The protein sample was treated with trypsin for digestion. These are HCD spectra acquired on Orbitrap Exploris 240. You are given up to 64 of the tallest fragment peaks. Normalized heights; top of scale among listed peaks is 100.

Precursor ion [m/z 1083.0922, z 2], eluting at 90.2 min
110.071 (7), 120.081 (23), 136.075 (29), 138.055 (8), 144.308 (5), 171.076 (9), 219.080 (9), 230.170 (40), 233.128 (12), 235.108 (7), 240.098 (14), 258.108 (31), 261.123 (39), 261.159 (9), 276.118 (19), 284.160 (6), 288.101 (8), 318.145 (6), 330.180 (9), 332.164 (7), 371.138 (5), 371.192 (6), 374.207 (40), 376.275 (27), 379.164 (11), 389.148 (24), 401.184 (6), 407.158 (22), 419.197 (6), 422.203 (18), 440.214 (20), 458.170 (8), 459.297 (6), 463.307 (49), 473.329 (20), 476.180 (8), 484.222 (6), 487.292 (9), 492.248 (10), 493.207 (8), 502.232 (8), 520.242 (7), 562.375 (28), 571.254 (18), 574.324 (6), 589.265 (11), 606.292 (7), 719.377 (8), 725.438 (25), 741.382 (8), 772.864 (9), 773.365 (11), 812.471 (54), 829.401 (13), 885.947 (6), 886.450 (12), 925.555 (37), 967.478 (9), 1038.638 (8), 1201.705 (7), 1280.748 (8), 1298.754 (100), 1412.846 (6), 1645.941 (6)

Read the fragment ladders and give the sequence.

A precursor at m/z 1083.0922 with charge 2+ means a neutral mass of 2164.170 Da.

y series, reading in from the C-terminus, initial value water plus a proton (19.018):
y1 376.275: +357.257 = K(+229.16)
y2 463.307: +87.032 = S
y3 562.375: +99.068 = V
y4 725.438: +163.063 = Y
y5 812.471: +87.033 = S
y6 925.555: +113.084 = L/I
y7 1038.638: +113.083 = L/I
y8 1201.705: +163.067 = Y
y9 1298.754: +97.049 = P
y? 1645.941: +347.187 = a gap, left open
Gap from the last y ion to MH+: 519.24 = a gap, left open

We read the b series from the N-terminus, starting from a proton (1.007):
b? 276.118: +275.111 = maybe F + Q, or M(+15.99) + Q; order not shown
b? 407.158: +131.040 = M
b? 520.242: +113.084 = L/I

What the steps support is [275.111 Da]ML[347.187 Da]PYLLSYVSK[+229.1629]; they leave the rest open. Leu and Ile weigh the same, so both are written L.

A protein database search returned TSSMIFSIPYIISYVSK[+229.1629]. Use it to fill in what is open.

TSS weighs 275.112, for the gap of 275.111.
FSI weighs 347.185, for the gap of 347.187.
Whole peptide: calculated 2164.169 Da, measured 2164.170.

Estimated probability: 99%
What each peak is: 120.081 [Imm-F], 136.075 [Imm-Y], 171.076 [b2-18], 219.080 [internal SM], 230.170 [tag ion], 233.128 [internal PY-28], 235.108 [internal FS], 258.108 [b3-18], 261.123 [internal PY], 261.159 [internal IF], 276.118 [b3], 332.164 [internal SMI], 374.207 [internal IPY], 376.275 [y1], 379.164 [a4], 389.148 [b4-18], 407.158 [b4], 419.197 [internal SSMI], 463.307 [y2], 487.292 [internal IPYI], 492.248 [a5], 502.232 [b5-18], 520.242 [b5], 562.375 [y3], 574.324 [internal PYIIS], 725.438 [y4], 812.471 [y5], 925.555 [y6], 1038.638 [y7], 1201.705 [y8], 1280.748 [y9-18], 1298.754 [y9], 1645.941 [y12]